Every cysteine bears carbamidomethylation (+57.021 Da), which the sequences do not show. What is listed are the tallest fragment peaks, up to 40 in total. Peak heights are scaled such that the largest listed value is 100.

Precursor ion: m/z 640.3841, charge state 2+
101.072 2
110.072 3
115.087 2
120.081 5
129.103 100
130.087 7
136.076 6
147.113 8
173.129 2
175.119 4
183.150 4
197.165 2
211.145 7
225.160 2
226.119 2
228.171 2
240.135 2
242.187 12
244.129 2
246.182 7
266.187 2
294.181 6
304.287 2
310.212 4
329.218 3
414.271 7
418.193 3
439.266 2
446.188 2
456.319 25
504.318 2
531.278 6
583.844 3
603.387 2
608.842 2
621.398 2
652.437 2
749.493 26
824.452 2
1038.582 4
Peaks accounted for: {"129.103": "y1-H2O", "130.087": "y1-NH3", "147.113": "y1", "225.160": "b2-NH3", "228.171": "y2-H2O", "242.187": "b2", "246.182": "y2", "294.181": "internal PPV", "310.212": "internal VPL", "329.218": "b3", "418.193": "internal KSSD", "456.319": "y4", "504.318": "internal PPVPL", "531.278": "b5", "583.844": "y11 2+", "603.387": "internal PPVPLV", "652.437": "y6", "749.493": "y7", "824.452": "b8", "1038.582": "y10"}
Top candidate: LKSSDPPVPLVK, probability 0.99
Mods: none; Molecular formula: C59H102N14O17; Calculated monoisotopic mass: 1278.7547 Da; Share of listed intensity explained: 79%; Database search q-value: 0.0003; Precursor neutral mass: 1278.754 Da

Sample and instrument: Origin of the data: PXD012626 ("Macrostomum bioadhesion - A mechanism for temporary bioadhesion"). Derived from Macrostomum lignano. Recorded for this sample: strain: DV1. The peptides result from digestion with trypsin. Spectra from Q Exactive, fragmentation method HCD.